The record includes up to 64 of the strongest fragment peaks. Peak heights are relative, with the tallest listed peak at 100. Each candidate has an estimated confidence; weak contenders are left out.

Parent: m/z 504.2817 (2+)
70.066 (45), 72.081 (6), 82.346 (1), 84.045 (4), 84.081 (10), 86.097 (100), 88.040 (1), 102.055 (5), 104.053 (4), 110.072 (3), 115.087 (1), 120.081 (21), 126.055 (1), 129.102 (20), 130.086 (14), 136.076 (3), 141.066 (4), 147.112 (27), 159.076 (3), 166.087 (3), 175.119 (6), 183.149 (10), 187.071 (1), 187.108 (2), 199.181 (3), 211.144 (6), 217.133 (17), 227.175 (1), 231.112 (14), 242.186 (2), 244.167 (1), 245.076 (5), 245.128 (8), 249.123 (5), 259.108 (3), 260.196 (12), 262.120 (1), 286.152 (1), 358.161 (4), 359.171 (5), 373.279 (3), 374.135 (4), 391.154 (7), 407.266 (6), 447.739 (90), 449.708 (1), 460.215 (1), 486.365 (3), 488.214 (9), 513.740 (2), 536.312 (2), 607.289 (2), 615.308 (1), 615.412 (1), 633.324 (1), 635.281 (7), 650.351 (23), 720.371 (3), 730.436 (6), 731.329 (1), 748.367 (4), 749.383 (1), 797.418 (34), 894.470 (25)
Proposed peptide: IPFNEFLK (prob. 99%)
Mass error: +0.1 ppm
Explained intensity: 82%
Precursor neutral mass: 1006.549 Da
Order taken from the database: none
Fragment annotation: 70.066 -> immonium P, 84.045 -> immonium E-H2O, 84.081 -> immonium K-NH3, 86.097 -> immonium L/I, 102.055 -> immonium E, 120.081 -> immonium F, 129.102 -> y1-H2O, 130.086 -> y1-NH3, 147.112 -> y1, 183.149 -> a2, 211.144 -> b2, 217.133 -> int(PF-CO), 242.186 -> y2-H2O, 245.128 -> int(PF), 260.196 -> y2, 262.120 -> int(FN), 359.171 -> int(PFN), 407.266 -> y3, 447.739 -> y7++, 488.214 -> int(PFNE), 536.312 -> y4, 633.324 -> y5-NH3, 635.281 -> int(PFNEF), 650.351 -> y5, 720.371 -> a6, 748.367 -> b6, 797.418 -> y6, 894.470 -> y7

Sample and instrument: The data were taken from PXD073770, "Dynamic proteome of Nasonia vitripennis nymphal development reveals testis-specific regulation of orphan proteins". Source organism: Nasonia vitripennis. enzyme=trypsin. Instrument: Q Exactive HF.